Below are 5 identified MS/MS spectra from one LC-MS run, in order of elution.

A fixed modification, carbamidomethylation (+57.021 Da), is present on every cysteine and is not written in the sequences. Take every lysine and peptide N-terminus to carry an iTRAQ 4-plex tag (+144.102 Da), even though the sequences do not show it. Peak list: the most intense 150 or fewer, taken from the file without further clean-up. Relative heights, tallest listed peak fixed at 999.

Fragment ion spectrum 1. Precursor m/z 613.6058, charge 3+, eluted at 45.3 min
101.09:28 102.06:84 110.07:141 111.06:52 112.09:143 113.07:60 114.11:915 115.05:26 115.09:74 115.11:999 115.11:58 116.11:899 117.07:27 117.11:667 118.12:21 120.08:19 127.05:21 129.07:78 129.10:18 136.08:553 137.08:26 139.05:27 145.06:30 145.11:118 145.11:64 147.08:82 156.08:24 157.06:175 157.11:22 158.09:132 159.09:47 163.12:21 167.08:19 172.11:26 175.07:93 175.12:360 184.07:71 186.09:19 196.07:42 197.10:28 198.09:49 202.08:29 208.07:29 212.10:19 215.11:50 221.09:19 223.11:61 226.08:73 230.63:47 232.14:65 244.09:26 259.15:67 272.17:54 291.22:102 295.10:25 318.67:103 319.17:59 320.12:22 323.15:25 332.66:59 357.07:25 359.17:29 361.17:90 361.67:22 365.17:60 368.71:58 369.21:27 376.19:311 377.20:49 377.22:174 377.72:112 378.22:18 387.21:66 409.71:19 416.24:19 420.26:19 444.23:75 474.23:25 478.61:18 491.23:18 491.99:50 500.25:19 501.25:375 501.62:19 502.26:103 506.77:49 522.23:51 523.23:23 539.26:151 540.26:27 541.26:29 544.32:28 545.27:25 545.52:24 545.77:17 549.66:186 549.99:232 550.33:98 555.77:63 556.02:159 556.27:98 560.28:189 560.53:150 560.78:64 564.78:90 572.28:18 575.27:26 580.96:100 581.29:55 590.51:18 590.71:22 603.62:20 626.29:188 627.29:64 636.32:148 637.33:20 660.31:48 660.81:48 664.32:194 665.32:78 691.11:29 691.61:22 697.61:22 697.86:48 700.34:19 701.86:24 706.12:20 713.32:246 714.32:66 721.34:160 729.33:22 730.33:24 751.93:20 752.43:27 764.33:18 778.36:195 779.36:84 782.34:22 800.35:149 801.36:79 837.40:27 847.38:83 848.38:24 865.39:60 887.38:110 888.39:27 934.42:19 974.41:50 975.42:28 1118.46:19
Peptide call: NQGGYGGSSSSSSYGSGR
Chance of being right: 99%
Annotated peaks: 112.09 Imm-R-NH3; 114.11 reporter ion; 115.05 int GG; 115.11 reporter ion; 115.11 reporter ion; 116.11 reporter ion; 117.07 int GS-CO; 117.11 reporter ion; 118.12 reporter ion 13C; 127.05 int GS-H2O; 136.08 Imm-Y; 137.08 Imm-Y 13C; 145.06 int GS; 145.11 tag ion; 147.08 int SS-CO; 157.06 int SS-H2O; 157.11 y1-H2O; 158.09 y1-NH3; 175.07 int SS; 175.12 y1; 184.07 int GGS-H2O; 186.09 int QG; 202.08 int GGS; 215.11 y2-NH3; 221.09 int GY; 232.14 y2; 259.15 b1; 319.17 y3; 359.17 y4-NH3; 376.19 y4; 377.20 y4 13C; 387.21 b2; 416.24 a3; 444.23 b3; 501.25 b4; 502.26 b4 13C; 522.23 y5-NH3; 523.23 y5-NH3 13C; 539.26 y5; 540.26 y5 13C; 626.29 y6; 627.29 y6 13C; 636.32 a5; 637.33 a5 13C; 664.32 b5; 665.32 b5 13C; 713.32 y7; 714.32 y7 13C; 721.34 b6; 778.36 b7; 779.36 b7 13C; 782.34 y8-H2O; 800.35 y8; 801.36 y8 13C; 837.40 a8; 847.38 b8-H2O; 848.38 b8-H2O 13C; 865.39 b8; 887.38 y9; 888.39 y9 13C; 934.42 b9-H2O; 974.41 y10; 975.42 y10 13C; 1118.46 y12

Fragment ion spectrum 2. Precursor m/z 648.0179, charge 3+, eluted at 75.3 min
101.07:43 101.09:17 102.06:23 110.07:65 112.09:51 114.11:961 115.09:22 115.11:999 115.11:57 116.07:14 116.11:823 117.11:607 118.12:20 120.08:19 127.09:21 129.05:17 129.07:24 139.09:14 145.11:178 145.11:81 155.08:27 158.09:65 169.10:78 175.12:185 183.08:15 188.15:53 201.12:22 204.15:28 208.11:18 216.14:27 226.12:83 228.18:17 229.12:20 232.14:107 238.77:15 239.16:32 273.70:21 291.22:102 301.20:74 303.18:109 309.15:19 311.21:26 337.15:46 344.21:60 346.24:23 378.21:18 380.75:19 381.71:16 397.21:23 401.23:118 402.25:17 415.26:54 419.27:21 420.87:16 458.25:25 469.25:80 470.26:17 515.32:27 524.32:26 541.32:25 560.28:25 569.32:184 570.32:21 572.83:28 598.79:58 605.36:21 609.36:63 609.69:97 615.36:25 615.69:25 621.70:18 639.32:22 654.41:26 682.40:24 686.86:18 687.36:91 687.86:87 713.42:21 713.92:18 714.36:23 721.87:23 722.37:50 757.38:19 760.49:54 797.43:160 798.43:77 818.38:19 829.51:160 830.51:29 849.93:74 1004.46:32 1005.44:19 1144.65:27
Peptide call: AQGPAIDLSSS(ph)KQK
Chance of being right: 90%
Annotated peaks: 101.07 Imm-Q; 114.11 reporter ion; 115.11 reporter ion; 115.11 reporter ion; 116.11 reporter ion; 117.11 reporter ion; 118.12 reporter ion 13C; 145.11 tag ion; 188.15 a1; 216.14 b1; 226.12 int GPA; 291.22 y1; 344.21 b2; 346.24 y3^2; 380.75 y4-H3PO4^2; 397.21 int PAID; 401.23 b3; 402.25 y2-NH3; 419.27 y2; 524.32 y7-H3PO4^2; 541.32 a5; 569.32 b5; 570.32 b5 13C; 615.36 p-H3PO4^3; 615.69 p-H3PO4^3 13C; 654.41 a6; 682.40 b6; 760.49 y4-H3PO4; 797.43 b7; 798.43 b7 13C

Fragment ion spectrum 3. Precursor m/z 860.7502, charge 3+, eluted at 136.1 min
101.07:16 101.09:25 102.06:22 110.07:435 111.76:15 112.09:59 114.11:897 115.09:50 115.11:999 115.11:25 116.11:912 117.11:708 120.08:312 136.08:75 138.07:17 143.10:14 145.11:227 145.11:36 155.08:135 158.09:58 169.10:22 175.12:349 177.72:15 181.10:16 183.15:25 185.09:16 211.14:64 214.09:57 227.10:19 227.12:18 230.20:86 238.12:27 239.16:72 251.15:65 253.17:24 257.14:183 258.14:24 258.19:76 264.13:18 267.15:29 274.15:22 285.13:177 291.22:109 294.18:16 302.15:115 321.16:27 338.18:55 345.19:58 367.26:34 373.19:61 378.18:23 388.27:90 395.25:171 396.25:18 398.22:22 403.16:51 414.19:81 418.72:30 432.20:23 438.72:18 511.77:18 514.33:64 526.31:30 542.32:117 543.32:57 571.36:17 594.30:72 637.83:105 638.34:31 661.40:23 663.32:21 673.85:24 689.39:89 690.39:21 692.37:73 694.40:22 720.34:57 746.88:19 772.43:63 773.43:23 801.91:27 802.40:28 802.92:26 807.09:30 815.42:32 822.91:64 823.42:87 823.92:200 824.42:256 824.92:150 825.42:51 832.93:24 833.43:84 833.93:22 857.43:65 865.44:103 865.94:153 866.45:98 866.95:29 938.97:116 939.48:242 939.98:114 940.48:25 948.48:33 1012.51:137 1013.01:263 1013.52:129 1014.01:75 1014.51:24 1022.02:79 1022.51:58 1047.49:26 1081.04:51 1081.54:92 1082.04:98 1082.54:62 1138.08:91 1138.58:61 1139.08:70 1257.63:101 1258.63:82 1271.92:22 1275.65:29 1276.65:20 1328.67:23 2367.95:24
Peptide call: LHFFM(ox)PGFAPLTSRGS(ph)QQYR
Chance of being right: 98%
Annotated peaks: 101.07 Imm-Q; 110.07 Imm-H; 112.09 Imm-R-NH3; 114.11 reporter ion; 115.11 reporter ion; 115.11 reporter ion; 116.11 reporter ion; 117.11 reporter ion; 120.08 Imm-F; 136.08 Imm-Y; 145.11 tag ion; 158.09 y1-NH3; 175.12 y1; 230.20 a1; 258.19 b1; 302.15 int PGF; 321.16 y2-NH3; 338.18 y2; 367.26 a2; 373.19 int PGFA; 395.25 b2; 396.25 b2 13C; 418.72 b5^2; 432.20 int HFF; 438.72 y7-H3PO4^2; 514.33 a3; 542.32 b3; 543.32 b3 13C; 594.30 y4; 637.83 y11-H3PO4^2; 638.34 y11-H3PO4^2 13C; 661.40 a4; 663.32 y5-H3PO4; 689.39 b4; 690.39 b4 13C; 720.34 y6-H3PO4; 746.88 y13-H3PO4^2; 772.43 b5-CH4SO; 773.43 b5-CH4SO 13C; 823.92 y15-H3PO4^2; 824.42 y15-H3PO4^2 13C; 824.92 y15-H3PO4^2 13C2; 825.42 y15-H3PO4^2 13C3

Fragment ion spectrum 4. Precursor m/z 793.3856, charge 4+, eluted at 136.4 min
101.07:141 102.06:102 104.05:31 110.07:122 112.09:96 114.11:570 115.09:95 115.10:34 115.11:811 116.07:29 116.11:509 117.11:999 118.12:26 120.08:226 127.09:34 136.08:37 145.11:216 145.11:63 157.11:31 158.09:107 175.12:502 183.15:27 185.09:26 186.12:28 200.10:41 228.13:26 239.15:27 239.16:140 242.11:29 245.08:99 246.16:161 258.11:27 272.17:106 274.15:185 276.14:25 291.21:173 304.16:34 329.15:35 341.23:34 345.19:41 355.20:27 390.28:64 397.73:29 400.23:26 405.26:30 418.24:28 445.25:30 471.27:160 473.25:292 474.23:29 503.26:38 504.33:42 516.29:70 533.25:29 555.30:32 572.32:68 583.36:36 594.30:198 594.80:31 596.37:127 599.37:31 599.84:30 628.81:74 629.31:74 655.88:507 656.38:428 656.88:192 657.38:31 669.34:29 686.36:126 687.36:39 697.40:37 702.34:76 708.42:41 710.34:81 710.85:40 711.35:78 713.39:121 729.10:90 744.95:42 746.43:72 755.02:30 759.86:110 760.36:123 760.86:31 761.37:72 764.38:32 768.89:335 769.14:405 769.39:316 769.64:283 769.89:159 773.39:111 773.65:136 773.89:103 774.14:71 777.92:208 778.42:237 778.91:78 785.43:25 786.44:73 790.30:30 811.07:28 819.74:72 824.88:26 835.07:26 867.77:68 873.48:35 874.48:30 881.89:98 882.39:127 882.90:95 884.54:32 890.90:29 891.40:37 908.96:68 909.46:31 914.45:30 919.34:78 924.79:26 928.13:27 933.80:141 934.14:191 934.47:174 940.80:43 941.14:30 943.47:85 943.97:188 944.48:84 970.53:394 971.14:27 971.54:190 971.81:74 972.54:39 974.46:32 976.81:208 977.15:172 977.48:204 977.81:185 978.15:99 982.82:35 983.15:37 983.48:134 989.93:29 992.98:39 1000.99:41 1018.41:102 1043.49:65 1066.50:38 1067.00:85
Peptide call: EAQVNVRMDS(ph)FDEDLARPSGLLAQER
Chance of being right: 99%
Annotated peaks: 101.07 Imm-Q; 102.06 Imm-E; 104.05 Imm-M; 112.09 Imm-R-NH3; 114.11 reporter ion; 115.10 reporter ion; 115.11 reporter ion; 116.11 reporter ion; 117.11 reporter ion; 118.12 reporter ion 13C; 120.08 Imm-F; 145.11 tag ion; 157.11 y1-H2O; 158.09 y1-NH3; 175.12 y1; 185.09 int PS; 200.10 int AQ; 228.13 int QV; 242.11 int PSG; 245.08 int DE; 246.16 a1; 258.11 int QE; 274.15 b1; 304.16 y2; 329.15 int AQE; 341.23 int LAR; 345.19 b2; 355.20 int PSGL; 445.25 a3; 471.27 b7^2; 473.25 b3; 503.26 y4; 555.30 y10-NH3^2; 572.32 b4; 594.30 b9^2; 594.80 b9^2 13C; 628.81 b10-H3PO4^2; 629.31 b10-H3PO4^2 13C; 655.88 y12^2; 656.38 y12^2 13C; 656.88 y12^2 13C2; 657.38 y12^2 13C3; 686.36 b5; 687.36 b5 13C; 702.34 b11-H3PO4^2; 713.39 y13^2; 759.86 b12-H3PO4^2; 760.36 b12-H3PO4^2 13C; 760.86 b12-H3PO4^2 13C2; 768.89 p-H3PO4^4; 769.14 p-H3PO4^4 13C; 769.39 p-H3PO4^4 13C2; 769.64 p-H3PO4^4 13C3; 777.92 y14^2; 778.42 y14^2 13C; 778.91 y14^2 13C2; 785.43 b6; 786.44 y7; 873.48 y8; 874.48 y8 13C; 881.89 b14-H3PO4^2; 882.39 b14-H3PO4^2 13C; 882.90 b14-H3PO4^2 13C2; 908.96 y16^2; 909.46 y16^2 13C; 943.47 y17-H3PO4^2; 943.97 y17-H3PO4^2 13C; 944.48 y17-H3PO4^2 13C2; 970.53 y9; 971.54 y9 13C; 972.54 y9 13C2; 1000.99 y18-H3PO4^2; 1066.50 y19-H3PO4^2; 1067.00 y19-H3PO4^2 13C

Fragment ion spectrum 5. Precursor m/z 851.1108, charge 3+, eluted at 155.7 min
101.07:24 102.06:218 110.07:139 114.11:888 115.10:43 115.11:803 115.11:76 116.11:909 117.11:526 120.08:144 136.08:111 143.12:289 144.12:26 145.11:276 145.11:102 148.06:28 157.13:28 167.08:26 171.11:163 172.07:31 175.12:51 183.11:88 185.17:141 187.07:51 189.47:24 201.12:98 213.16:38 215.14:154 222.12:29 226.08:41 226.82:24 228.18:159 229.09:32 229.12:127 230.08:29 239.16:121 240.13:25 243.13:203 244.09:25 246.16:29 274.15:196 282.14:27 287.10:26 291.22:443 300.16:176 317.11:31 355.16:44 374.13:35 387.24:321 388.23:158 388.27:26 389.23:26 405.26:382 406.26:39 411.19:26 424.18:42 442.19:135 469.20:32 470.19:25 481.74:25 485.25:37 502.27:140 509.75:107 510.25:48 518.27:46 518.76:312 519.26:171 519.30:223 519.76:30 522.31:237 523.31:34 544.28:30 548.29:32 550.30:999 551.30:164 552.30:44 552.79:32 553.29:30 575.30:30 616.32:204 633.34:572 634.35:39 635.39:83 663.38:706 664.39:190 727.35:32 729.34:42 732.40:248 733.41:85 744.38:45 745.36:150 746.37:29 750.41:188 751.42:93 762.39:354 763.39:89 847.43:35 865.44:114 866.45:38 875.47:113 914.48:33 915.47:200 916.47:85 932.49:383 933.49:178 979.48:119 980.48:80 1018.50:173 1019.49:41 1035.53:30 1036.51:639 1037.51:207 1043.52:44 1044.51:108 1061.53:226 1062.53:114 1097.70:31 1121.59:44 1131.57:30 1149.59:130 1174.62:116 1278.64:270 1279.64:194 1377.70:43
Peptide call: ELYLSNNGIEVIEGLENNNK at M+1
Chance of being right: 90%
Annotated peaks: 102.06 Imm-E; 114.11 reporter ion; 115.10 reporter ion; 115.11 reporter ion; 115.11 reporter ion; 116.11 reporter ion; 117.11 reporter ion; 136.08 Imm-Y; 143.12 int GI-CO; 144.12 int GI-CO 13C; 145.11 tag ion; 171.11 int GI; 172.07 int NG; 183.11 int LS-H2O; 185.17 int VI-CO; 187.07 int EG; 201.12 int LS; 213.16 int VI; 215.14 int IE-CO; 226.08 int EN-H2O; 229.09 int NN; 229.12 int EV; 243.13 int IE; 244.09 int EN; 246.16 a1; 274.15 b1; 282.14 int GIE-H2O; 291.22 y1; 300.16 int GIE; 387.24 b2; 388.23 y2-NH3; 389.23 y2-NH3 13C; 405.26 y2; 406.26 y2 13C; 502.27 y3-NH3; 519.30 y3; 522.31 a3; 523.31 a3 13C; 550.30 b3; 551.30 b3 13C; 616.32 y4-NH3; 633.34 y4; 634.35 y4 13C; 635.39 a4; 663.38 b4; 664.39 b4 13C; 732.40 b5-H2O; 733.41 b5-H2O 13C; 744.38 y5-H2O; 745.36 y5-NH3; 746.37 y5-NH3 13C; 750.41 b5; 751.42 b5 13C; 762.39 y5; 763.39 y5 13C; 847.43 b6-NH3; 875.47 y6; 914.48 y7-H2O; 915.47 y7-NH3; 916.47 y7-NH3 13C; 932.49 y7; 933.49 y7 13C; 1018.50 b8-NH3; 1035.53 b8; 1043.52 y8-H2O; 1044.51 y8-NH3; 1061.53 y8; 1062.53 y8 13C; 1131.57 b9-NH3; 1174.62 y9

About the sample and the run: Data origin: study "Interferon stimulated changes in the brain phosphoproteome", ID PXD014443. The sample is from Mus musculus. Sample conditions: material: primary astrocytes; extract: singly phosphorylated peptides; fraction: 2. Proteolytic enzyme: trypsin. The mass spectrometer used for acquisition was Q Exactive.